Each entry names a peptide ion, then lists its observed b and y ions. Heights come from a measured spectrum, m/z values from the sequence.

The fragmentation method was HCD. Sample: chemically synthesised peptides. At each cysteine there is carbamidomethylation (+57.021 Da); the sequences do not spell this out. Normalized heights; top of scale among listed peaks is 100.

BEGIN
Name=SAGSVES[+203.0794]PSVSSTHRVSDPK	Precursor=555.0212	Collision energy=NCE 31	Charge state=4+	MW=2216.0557
n	Mass	Relative	Annotation
1	147.113	5	y1+
2	159.076	21	b2+
3	216.098	9	b3+
4	244.166	100	y2+
5	303.130	7	b4+
6	402.198	3	b5+
7	531.241	1	b6+
8	557.286	3	y10++
9	606.820	3	y11++
10	650.336	4	y12++
11	698.863	26	y13++
12	843.918	3	y14++
13	886.427	10	b16++
14	939.501	1	y8+
15	1113.565	3	y10+
16	1396.718	2	y13+
END

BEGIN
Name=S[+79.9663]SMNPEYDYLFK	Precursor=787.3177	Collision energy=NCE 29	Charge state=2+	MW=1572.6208
n	Mass	Relative	Annotation
1	147.113	7	y1+
2	255.038	4	b2+
3	294.181	9	y2+
4	386.078	11	b3+
5	407.265	5	y3+
6	537.761	17	y8++
7	570.329	12	y4+
8	594.782	9	y9++
9	685.356	7	y5+
10	848.419	12	y6+
11	977.461	6	y7+
12	1074.514	100	y8+
13	1188.557	56	y9+
END

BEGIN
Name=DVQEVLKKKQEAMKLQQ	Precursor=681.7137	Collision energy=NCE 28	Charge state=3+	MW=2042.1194
n	Mass	Relative	Annotation
1	147.076	100	y1+
2	215.103	56	b2+
3	275.135	21	y2+
4	343.161	44	b3+
5	388.219	8	y3+
6	472.204	54	b4+
7	516.314	13	y4+
8	534.824	33	b9++
9	552.298	26	y9++
10	571.272	23	b5+
11	598.854	26	b10++
12	616.345	28	y10++
13	647.354	21	y5+
14	663.375	21	b11++
15	680.392	41	y11++
16	684.356	10	b6+
17	698.893	13	b12++
18	718.392	28	y6+
19	736.935	69	y12++
20	764.414	18	b13++
21	786.469	69	y13++
22	828.461	15	b14++
23	847.434	23	y7+
24	850.990	87	y14++
25	885.003	28	b15++
26	915.019	64	y15++
27	940.546	21	b8+
28	949.032	41	b16++
29	975.493	13	y8+
30	1068.641	3	b9+
31	1103.588	8	y9+
END

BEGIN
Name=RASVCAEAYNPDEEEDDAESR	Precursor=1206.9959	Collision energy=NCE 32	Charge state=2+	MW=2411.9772
n	Mass	Relative	Annotation
1	175.119	20	y1+
2	228.146	4	b2+
3	262.151	60	y2+
4	315.178	4	b3+
5	391.194	3	y3+
6	462.231	100	y4+
7	574.277	4	b5+
8	577.258	71	y5+
9	692.285	12	y6+
10	774.356	22	b7+
11	821.327	9	y7+
12	845.393	6	b8+
13	950.370	12	y8+
14	1008.457	11	b9+
15	1079.412	64	y9+
16	1122.500	31	b10+
17	1194.439	3	y10+
18	1291.492	19	y11+
19	1334.579	58	b12+
20	1405.535	5	y12+
21	1463.622	7	b13+
22	1568.598	4	y13+
23	1592.665	6	b14+
24	1639.635	8	y14+
25	1721.707	5	b15+
26	1768.678	3	y15+
27	1836.734	23	b16+
28	1951.761	26	b17+
END

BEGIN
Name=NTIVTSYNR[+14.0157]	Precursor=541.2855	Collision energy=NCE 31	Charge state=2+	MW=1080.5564
n	Mass	Relative	Annotation
1	189.135	4	y1+
2	216.098	36	b2+
3	303.178	2	y2+
4	329.182	19	b3+
5	428.250	3	b4+
6	466.241	6	y3+
7	553.273	18	y4+
8	654.321	77	y5+
9	753.389	100	y6+
10	866.473	38	y7+
END

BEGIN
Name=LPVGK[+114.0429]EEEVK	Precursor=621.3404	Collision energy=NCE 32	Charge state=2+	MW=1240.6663
n	Mass	Relative	Annotation
1	147.113	15	y1+
2	211.144	21	b2+
3	246.181	15	y2+
4	310.213	5	b3+
5	375.224	2	y3+
6	466.738	3	y7++
7	504.266	5	y4+
8	516.272	7	y8++
9	564.798	100	y9++
10	609.372	3	b5+
11	633.309	6	y5+
12	875.447	7	y6+
13	932.468	56	y7+
14	996.500	7	b8+
15	1031.537	40	y8+
16	1095.568	5	b9+
17	1128.589	19	y9+
END

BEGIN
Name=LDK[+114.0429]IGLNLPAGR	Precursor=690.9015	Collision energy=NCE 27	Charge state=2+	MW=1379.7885
n	Mass	Relative	Annotation
1	175.119	3	y1+
2	229.118	1	b2+
3	232.140	3	y2+
4	303.178	2	y3+
5	400.230	49	y4+
6	471.256	35	b3+
7	513.314	11	y5+
8	576.846	25	y10++
9	584.340	31	b4+
10	627.357	21	y6+
11	634.359	12	y11++
12	641.362	6	b5+
13	740.441	10	y7+
14	754.446	9	b6+
15	797.463	100	y8+
16	868.489	6	b7+
17	910.547	39	y9+
18	981.573	18	b8+
19	1149.663	2	b10+
20	1152.685	3	y10+
END

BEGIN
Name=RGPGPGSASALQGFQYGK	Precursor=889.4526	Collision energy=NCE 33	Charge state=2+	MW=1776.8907
n	Mass	Relative	Annotation
1	147.113	22	y1+
2	204.134	65	y2+
3	214.130	3	b2+
4	367.198	100	y3+
5	368.204	13	b4+
6	419.712	11	b10++
7	476.254	18	b11++
8	495.256	28	y4+
9	522.278	3	b6+
10	540.283	18	b12++
11	568.794	60	b13++
12	609.310	5	b7+
13	642.325	28	y5+
14	680.347	10	b8+
15	699.346	32	y6+
16	706.357	12	b15++
17	767.379	14	b9+
18	787.889	15	b16++
19	811.402	4	y17++
20	827.405	13	y7+
21	838.417	50	b10+
22	940.489	9	y8+
23	951.501	66	b11+
24	1011.526	4	y9+
25	1079.559	64	b12+
26	1098.558	4	y10+
27	1136.581	47	b13+
28	1283.649	64	b14+
29	1411.708	41	b15+
30	1574.771	10	b16+
31	1631.792	4	b17+
END